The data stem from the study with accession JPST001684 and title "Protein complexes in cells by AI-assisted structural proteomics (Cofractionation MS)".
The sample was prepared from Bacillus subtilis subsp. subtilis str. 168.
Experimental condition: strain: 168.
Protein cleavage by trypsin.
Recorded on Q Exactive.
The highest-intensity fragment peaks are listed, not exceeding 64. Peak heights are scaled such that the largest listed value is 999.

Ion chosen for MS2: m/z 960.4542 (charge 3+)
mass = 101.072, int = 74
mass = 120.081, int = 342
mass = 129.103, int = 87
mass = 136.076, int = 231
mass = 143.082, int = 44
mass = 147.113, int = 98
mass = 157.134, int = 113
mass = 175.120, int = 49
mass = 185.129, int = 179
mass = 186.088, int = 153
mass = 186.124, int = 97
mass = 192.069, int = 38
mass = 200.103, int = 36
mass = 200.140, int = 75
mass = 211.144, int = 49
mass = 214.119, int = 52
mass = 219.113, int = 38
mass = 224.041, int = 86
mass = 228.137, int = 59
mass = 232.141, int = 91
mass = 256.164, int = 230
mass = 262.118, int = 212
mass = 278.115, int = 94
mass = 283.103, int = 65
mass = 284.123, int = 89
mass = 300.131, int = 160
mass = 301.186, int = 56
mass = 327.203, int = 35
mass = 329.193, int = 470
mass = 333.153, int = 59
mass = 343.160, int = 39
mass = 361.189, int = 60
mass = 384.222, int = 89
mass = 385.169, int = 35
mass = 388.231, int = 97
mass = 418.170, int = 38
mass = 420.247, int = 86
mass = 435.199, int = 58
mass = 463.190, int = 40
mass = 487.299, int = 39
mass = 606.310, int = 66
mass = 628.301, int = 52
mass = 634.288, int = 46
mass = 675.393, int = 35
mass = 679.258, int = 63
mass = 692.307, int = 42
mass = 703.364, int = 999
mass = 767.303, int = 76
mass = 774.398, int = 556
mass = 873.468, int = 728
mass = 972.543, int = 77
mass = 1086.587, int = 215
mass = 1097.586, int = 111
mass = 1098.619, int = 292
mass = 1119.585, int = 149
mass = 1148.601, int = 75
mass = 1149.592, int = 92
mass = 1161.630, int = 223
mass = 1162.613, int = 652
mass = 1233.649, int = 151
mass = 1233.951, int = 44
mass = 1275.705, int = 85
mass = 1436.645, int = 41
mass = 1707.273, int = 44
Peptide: ANNYTGYTQGDYNLAFNVVAPGETTAK
Estimated confidence: probable, 90%
Modified residues: none
Calculated monoisotopic mass: 2878.3410 Da
Measured neutral mass: 2878.341 Da
Order taken from the database: A1-N2, T5-A15, G22-E23, T24-A26
Peak labels: 703.364 -> y7+ | 873.468 -> y9+ | 774.398 -> y8+ | 120.081 -> imm(F) | 136.076 -> imm(Y) | 1086.587 -> y11+ | 262.118 -> int(FN) | 185.129 -> int(LA) | 300.131 -> b3+ | 186.088 -> b2+ | 1233.649 -> y12+ | 157.134 -> int(LA-CO) | 147.113 -> y1+ | 186.124 -> int(NV-CO) | 278.115 -> int(NY) | 284.123 -> int(PGE) | 384.222 -> int(NVVA) | 129.103 -> y1-H2O+ | 420.247 -> y4+ | 972.543 -> y10+ | 767.303 -> b7-NH3+ | 200.140 -> y2-H2O+ | 101.072 -> imm(Q) | 606.310 -> y6+ | 283.103 -> b3-NH3+ | 361.189 -> int(FNV) | 228.137 -> int(NL) | 435.199 -> a4+ | 301.186 -> y3-H2O+ | 214.119 -> int(NV) | 463.190 -> b4+ | 219.113 -> int(AF)